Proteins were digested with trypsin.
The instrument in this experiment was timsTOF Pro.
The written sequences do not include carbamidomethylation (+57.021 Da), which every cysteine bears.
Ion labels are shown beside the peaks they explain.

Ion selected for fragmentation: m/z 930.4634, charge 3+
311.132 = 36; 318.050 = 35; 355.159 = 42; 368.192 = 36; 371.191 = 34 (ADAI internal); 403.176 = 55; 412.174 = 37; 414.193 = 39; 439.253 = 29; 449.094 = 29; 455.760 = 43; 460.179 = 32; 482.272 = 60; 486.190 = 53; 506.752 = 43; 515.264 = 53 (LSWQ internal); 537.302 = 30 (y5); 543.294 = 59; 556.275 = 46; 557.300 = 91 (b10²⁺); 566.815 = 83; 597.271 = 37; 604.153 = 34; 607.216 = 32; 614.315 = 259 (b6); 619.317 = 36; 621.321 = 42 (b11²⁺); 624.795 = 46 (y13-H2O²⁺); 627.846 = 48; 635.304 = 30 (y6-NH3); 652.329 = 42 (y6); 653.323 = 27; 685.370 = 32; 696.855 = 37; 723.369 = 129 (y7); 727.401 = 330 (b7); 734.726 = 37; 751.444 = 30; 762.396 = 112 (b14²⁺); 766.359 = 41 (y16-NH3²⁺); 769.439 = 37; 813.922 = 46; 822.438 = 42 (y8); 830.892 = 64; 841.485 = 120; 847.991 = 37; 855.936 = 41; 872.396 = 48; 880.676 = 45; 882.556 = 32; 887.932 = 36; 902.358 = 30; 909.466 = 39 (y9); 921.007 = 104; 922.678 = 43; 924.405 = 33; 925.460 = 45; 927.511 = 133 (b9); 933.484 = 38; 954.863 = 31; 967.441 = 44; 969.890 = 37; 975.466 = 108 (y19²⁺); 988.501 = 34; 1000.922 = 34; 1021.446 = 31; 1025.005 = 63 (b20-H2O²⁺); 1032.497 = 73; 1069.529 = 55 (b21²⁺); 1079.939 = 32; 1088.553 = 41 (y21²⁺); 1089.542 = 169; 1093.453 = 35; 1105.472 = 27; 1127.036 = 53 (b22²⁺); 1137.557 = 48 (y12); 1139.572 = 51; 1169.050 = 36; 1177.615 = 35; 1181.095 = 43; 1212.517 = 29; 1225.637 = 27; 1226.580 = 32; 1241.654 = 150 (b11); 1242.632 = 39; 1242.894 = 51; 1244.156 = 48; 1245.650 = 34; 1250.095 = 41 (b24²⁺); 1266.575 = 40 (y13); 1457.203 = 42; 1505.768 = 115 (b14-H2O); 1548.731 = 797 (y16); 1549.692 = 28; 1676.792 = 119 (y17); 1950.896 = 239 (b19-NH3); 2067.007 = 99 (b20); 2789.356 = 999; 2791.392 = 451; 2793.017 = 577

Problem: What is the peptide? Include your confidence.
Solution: DKADAILLSWQPGQEGGNSVADVFSGK
Match confidence: secure, 99%